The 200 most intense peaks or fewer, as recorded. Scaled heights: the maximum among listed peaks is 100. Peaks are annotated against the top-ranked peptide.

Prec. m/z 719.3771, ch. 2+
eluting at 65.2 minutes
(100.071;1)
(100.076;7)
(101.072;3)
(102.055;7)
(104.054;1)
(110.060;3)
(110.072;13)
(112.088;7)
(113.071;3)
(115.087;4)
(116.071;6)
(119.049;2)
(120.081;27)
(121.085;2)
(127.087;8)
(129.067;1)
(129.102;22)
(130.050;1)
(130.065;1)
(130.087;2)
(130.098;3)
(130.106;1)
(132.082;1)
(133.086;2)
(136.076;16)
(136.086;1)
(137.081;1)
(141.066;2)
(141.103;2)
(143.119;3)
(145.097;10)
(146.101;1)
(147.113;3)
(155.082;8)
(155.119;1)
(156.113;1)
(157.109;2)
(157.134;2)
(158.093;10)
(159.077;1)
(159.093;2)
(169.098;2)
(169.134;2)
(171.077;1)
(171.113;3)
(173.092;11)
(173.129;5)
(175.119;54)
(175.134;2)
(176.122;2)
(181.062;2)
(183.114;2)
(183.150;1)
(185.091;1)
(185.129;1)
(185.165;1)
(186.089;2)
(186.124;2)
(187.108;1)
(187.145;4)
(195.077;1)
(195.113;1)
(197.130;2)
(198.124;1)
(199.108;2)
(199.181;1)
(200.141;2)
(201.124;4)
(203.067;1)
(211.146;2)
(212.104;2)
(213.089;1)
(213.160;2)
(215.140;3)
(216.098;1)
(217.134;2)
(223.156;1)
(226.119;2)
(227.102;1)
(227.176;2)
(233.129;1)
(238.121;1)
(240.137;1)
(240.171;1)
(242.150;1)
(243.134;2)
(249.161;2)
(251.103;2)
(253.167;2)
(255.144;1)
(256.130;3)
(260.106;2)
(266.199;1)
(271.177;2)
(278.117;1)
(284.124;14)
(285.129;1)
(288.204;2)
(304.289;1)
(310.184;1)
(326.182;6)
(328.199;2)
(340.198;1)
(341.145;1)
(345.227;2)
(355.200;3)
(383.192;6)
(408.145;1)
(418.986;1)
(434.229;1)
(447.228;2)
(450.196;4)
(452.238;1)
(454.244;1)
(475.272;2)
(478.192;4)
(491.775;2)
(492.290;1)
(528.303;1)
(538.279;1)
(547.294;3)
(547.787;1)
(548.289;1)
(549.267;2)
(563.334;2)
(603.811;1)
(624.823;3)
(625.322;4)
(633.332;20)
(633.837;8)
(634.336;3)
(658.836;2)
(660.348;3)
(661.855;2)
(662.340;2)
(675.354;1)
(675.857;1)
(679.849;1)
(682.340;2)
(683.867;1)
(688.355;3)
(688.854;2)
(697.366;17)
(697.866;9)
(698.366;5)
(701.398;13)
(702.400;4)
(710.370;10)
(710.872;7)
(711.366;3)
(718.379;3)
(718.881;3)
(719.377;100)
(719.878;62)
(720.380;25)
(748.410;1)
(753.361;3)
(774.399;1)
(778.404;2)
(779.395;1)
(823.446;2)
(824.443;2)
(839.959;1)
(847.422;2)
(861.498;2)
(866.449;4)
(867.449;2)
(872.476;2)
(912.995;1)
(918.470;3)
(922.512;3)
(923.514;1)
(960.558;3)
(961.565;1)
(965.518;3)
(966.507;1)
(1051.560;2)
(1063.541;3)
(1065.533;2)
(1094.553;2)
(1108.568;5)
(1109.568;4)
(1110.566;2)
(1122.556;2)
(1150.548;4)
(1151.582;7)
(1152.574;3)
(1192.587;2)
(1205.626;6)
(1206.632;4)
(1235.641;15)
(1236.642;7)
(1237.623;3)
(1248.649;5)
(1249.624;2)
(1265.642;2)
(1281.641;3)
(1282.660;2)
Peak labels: 175.119 is y(1), 288.204 is y(2), 345.227 is y(3), 492.290 is y(4), 563.334 is y(5), 748.410 is y(7), 861.498 is y(8), 960.558 is y(9), 1265.642 is y(12), 633.332 is y(12)^2, 683.867 is y(13)^2, 173.092 is b(2), 478.192 is b(5), 1150.548 is b(12), 157.109 is y(1)-H2O, 158.093 is y(1)-NH3, 271.177 is y(2)-NH3, 328.199 is y(3)-NH3, 475.272 is y(4)-NH3, 660.348 is y(6)-NH3, 1094.553 is y(10)-NH3, 547.294 is y(10)-H2O^2, 547.787 is y(10)-NH3^2, 1151.582 is y(11)-NH3, 1248.649 is y(12)-NH3, 624.823 is y(12)-NH3^2, 675.354 is y(13)-NH3^2, 155.082 is b(2)-H2O, 145.097 is a(2), 242.150 is a(3), 450.196 is a(5), 1122.556 is a(12), 710.370 is precursor-H2O^2, 719.377 is precursor^2, 238.121 is internal TPG-H2O, 256.130 is internal TPG, 112.088 is Imm-R-NH3, 120.081 is Imm-F, 121.085 is Imm-F 13C, 146.101 is a(2) 13C, 176.122 is y(1) 13C, 548.289 is y(10)-NH3^2 13C, 625.322 is y(12)-NH3^2 13C, 633.837 is y(12)^2 13C, 634.336 is y(12)^2 13C2, 675.857 is y(13)-NH3^2 13C, 710.872 is precursor-H2O^2 13C, 719.878 is precursor^2 13C, 720.380 is precursor^2 13C2, 961.565 is y(9) 13C
Candidate peptides: {"ATPGEVLANAFGLR and a sodium ion in place of a proton (+21.982 Da), position not fixed by the fragments": 0.90}

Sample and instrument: Digestion: trypsin. Ions fragmented via HCD.